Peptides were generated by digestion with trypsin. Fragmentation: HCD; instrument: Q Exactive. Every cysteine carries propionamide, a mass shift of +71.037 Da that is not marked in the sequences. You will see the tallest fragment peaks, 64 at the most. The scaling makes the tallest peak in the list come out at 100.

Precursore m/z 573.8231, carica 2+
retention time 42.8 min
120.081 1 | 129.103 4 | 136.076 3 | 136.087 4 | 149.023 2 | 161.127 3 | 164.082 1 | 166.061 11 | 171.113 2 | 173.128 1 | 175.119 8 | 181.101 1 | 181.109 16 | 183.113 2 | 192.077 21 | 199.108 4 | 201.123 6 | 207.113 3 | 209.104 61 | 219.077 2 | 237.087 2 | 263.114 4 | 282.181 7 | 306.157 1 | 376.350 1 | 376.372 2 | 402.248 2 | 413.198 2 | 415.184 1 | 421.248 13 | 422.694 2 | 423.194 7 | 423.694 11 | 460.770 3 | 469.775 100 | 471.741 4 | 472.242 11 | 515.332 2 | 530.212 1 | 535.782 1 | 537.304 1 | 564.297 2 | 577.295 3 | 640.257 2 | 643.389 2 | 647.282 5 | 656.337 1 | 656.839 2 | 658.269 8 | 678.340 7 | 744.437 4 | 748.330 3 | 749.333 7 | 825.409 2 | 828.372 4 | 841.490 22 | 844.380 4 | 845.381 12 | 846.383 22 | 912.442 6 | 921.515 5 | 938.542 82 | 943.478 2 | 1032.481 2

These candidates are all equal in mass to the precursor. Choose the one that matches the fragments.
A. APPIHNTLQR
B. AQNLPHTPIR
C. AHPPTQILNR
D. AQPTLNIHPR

AHPPTQILNR (C).

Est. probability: 99%
Interpreted peaks:
int(PT-CO) 171.113
y1 175.119
a2 181.109
int(PT) 199.108
b2 209.104
b3 306.157
y3 402.248
y7++ 421.248
y8-H2O++ 460.770
y8++ 469.775
y4 515.332
int(PPTQI) 537.304
y5 643.389
y6 744.437
y7 841.490
y8-NH3 921.515
y8 938.542